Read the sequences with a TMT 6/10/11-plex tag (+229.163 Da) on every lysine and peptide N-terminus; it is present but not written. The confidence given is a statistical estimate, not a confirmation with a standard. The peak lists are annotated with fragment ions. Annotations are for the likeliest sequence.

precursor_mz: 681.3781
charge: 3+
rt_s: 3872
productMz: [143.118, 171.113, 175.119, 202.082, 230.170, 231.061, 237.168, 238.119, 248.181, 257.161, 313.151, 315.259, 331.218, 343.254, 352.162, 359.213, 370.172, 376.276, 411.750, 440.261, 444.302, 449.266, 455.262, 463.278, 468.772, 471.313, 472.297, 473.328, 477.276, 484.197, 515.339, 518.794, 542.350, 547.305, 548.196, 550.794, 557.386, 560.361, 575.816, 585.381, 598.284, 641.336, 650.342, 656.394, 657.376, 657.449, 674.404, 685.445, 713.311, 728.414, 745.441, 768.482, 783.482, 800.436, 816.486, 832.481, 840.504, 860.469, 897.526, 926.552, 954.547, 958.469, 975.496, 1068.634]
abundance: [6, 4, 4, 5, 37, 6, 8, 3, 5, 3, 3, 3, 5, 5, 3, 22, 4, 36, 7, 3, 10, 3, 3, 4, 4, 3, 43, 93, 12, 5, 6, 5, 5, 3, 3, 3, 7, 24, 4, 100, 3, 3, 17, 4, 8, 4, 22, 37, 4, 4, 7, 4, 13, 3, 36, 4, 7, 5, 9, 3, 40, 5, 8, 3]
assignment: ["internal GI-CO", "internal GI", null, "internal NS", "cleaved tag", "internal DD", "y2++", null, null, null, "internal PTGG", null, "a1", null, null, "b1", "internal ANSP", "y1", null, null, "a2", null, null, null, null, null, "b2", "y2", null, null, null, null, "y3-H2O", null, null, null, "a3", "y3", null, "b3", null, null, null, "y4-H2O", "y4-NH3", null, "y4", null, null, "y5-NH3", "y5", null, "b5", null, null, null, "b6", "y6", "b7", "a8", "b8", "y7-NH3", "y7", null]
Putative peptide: EILPTGGGIDDANSPK - very strong
Modifications: only the fixed ones; Chemical formula: C83[13C]8H150N20[15N]2O30; Error: +1.3 ppm; Precursor neutral mass: 2041.112 Da

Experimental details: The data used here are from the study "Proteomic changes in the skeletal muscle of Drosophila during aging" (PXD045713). Organism of origin: Drosophila melanogaster. Experimental condition: run type: fraction series; strain: w1118; material: thorax (skeletal muscle), male; mixed conditions: age 1 week and 8 weeks; fraction: 11. Protease for the digest: trypsin. Recorded with HCD fragmentation (instrument: Orbitrap Fusion).